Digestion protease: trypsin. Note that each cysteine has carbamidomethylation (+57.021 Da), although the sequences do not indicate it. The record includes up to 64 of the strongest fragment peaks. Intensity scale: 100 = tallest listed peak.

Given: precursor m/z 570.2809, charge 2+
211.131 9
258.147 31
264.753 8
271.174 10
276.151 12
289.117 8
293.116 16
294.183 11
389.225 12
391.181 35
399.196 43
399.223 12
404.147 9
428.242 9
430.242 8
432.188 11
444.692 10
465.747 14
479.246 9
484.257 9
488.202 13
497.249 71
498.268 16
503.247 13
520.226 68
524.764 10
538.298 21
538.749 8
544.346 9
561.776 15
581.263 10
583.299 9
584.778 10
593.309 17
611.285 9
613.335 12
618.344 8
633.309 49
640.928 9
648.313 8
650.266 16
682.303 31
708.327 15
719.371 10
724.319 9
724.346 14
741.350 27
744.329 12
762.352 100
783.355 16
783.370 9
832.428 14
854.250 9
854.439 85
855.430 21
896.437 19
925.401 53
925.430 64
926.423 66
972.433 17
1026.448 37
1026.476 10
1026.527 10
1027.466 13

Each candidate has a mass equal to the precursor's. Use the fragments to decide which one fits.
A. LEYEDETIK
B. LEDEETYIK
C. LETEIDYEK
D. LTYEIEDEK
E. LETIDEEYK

Candidate D: LTYEIEDEK. Matched b and y ions by option: 2 for A, 1 for B, 2 for C, 7 for D and 1 for E.

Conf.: almost certain
Peak labels: 258.147 y2-H2O, 276.151 y2, 391.181 y3, 520.226 y4, 633.309 y5, 744.329 y6-H2O, 762.352 y6, 925.401 y7, 1026.476 y8